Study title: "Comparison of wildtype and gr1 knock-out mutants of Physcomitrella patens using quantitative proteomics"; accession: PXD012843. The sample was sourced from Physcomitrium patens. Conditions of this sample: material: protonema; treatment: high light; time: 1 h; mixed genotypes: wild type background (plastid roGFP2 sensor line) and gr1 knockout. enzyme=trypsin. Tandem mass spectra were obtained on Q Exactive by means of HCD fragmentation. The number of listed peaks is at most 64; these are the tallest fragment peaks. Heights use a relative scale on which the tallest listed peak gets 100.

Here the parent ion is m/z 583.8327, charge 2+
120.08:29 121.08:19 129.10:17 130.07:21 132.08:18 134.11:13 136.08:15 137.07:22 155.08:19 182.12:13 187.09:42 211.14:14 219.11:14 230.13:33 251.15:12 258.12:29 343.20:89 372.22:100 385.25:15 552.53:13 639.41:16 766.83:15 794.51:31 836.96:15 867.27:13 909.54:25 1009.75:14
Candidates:
1. AWDPILVPGAK 90%
Chemical formula: C56H87N13O14
Error: +1.1 ppm
Bond coverage: 3 of 10
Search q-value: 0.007
Protein: AB hydrolase-1 domain-containing protein (LOC112273591, A9TIX9)
Protein positions: 349-359
Species: Physcomitrium patens
Order taken from the database: A1-W2, P4-V7, P8-K11
Labelled peaks: y1-H2O = 129.10 | a2 = 230.13 | b2 = 258.12 | y4 = 372.22 | y8 = 794.51 | y9 = 909.54